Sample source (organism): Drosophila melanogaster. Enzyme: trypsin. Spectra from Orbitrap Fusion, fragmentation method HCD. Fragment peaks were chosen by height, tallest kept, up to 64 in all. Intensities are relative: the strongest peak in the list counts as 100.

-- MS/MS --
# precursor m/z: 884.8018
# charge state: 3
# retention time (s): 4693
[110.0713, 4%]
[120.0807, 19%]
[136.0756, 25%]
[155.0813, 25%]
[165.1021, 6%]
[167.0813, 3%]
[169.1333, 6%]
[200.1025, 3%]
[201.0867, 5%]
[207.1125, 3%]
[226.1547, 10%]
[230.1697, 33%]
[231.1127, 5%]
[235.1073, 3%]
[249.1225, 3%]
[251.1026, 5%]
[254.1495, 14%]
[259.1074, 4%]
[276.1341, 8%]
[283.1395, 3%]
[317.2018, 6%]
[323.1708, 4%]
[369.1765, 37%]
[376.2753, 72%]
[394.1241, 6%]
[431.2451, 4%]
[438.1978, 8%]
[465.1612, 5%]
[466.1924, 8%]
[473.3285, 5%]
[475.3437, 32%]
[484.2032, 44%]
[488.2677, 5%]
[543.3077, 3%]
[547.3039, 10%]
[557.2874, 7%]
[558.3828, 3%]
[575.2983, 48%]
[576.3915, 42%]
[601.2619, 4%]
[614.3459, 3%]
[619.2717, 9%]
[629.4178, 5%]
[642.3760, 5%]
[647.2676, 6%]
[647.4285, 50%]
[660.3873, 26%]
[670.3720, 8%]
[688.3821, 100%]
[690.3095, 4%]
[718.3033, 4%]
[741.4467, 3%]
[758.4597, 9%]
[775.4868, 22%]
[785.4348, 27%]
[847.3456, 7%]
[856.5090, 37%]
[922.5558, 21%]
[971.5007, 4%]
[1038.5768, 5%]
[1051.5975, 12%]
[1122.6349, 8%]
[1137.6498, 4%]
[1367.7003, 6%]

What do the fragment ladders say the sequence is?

The precursor, m/z 884.8018 with charge state 3+, has neutral mass 2651.384 Da.

y series read C-terminus first; origin at water plus a proton (19.018):
y1 376.2753: +357.2575 = K(+229.16)
y2 475.3437: +99.0684 = V
y3 576.3915: +101.0478 = T
y4 647.4285: +71.0370 = A
y5 775.4868: +128.0583 = Q
y6 922.5558: +147.0690 = F
y7 1051.5975: +129.0417 = E
y8 1122.6349: +71.0374 = A
Last y ion to MH+: 1529.76 = an unread stretch

b-ion ladder, read starting at the N-terminus, from a single proton (1.007):
b1 317.2018: +316.1945 = S with the terminal +229.16
b2 431.2451: +114.0433 = N
b3 488.2677: +57.0226 = G
b4 575.2983: +87.0306 = S
b5 688.3821: +113.0838 = L/I
b6 785.4348: +97.0527 = P
b? 1038.5768: +253.1420 = a gap that may be P + R (this step gives no order)
b? 1137.6498: +99.0730 = V
b? 1367.7003: +230.0505 = perhaps D + D

Between the cleavages of b 1367.7003 and y 1122.6349, by the precursor mass: 163.06 = Y

These steps get as far as [TMT6plex]-SNGSLP{253.1420}V{230.0505}YAEFQATVK[TMT6plex], leaving the gaps open. Leu and Ile weigh the same, so both are written L.

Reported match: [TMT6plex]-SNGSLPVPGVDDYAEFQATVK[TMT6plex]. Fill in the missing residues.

- VPG: calculated 253.143, observed 253.1420
- DD: calculated 230.054, observed 230.0505
Calculated mass 2651.385 Da; observed 2651.384 Da.

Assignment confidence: 99%
Peak identities:
| m/z | ion |
|---|---|
| 376.2753 | y1 |
| 475.3437 | y2 |
| 576.3915 | y3 |
| 647.4285 | y4 |
| 775.4868 | y5 |
| 922.5558 | y6 |
| 1051.5975 | y7 |
| 1122.6349 | y8 |
| 317.2018 | b1 |
| 431.2451 | b2 |
| 488.2677 | b3 |
| 575.2983 | b4 |
| 688.3821 | b5 |
| 785.4348 | b6 |
| 1038.5768 | b9 |
| 1137.6498 | b10 |
| 1367.7003 | b12 |
| 558.3828 | y3-H2O |
| 629.4178 | y4-H2O |
| 758.4597 | y5-NH3 |
| 557.2874 | b4-H2O |
| 670.3720 | b5-H2O |
| 547.3039 | a4 |
| 660.3873 | a5 |
| 155.0813 | PG internal |
| 200.1025 | QA internal |
| 201.0867 | AE internal |
| 207.1125 | YA-CO internal |
| 235.1073 | YA internal |
| 254.1495 | VPG internal |
| 276.1341 | FQ internal |
| 369.1765 | PGVD internal |
| 394.1241 | DDY internal |
| 465.1612 | DDYA internal |
| 484.2032 | PGVDD internal |
| 647.2676 | PGVDDY internal |
| 120.0807 | imm(F) |
| 136.0756 | imm(Y) |
| 230.1697 | intact tag |